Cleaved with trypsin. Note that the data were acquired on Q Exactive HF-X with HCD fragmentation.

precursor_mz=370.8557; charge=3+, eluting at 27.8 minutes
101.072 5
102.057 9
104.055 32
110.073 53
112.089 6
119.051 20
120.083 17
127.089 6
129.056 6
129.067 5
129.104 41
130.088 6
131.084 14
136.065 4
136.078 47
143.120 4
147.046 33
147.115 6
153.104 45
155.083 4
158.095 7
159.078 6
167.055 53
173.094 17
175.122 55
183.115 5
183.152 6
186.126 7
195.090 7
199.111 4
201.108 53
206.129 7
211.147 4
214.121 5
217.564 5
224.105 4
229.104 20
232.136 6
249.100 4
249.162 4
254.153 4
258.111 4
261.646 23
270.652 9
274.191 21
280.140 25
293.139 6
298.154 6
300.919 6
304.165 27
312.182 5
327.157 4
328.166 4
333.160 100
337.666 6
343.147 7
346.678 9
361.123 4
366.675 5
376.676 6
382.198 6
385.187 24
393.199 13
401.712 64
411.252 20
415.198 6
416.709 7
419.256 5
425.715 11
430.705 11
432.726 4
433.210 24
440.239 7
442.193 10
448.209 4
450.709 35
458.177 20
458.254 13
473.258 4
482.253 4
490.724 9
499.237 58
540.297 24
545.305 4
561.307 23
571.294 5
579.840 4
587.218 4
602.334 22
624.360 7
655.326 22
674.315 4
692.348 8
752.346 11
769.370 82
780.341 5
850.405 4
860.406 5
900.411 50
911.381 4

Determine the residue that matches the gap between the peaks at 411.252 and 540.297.
The two peaks differ by 129.045; this matches glutamate (E), residue mass 129.043.

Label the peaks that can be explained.
y1 +R: 175.122
y2 +V: 274.191
y3 +H: 411.252
y3++: 206.129
y4 +E: 540.297
y4++: 270.652
y5 +D: 655.326
y5++: 328.166
y6 +N: 769.370
y6++: 385.187
y7 +M: 900.411
y7++: 450.709
y8++ +P: 499.237
y8+++: 333.160
b2 +IP: 211.147
y1-NH3: 158.095
y4-H2O++: 261.646
y6-NH3: 752.346
y6-NH3++: 376.676
y7-NH3++: 442.193
y8-NH3++: 490.724
a2: 183.152
internal PMN: 343.147
internal MND: 361.123
internal PMND: 458.177
internal PMNDE: 587.218
imm. E: 102.057
imm. M: 104.055
imm. H: 110.073
imm. R-NH3: 112.089

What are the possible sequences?
- IPMNDEHVR, probability 99%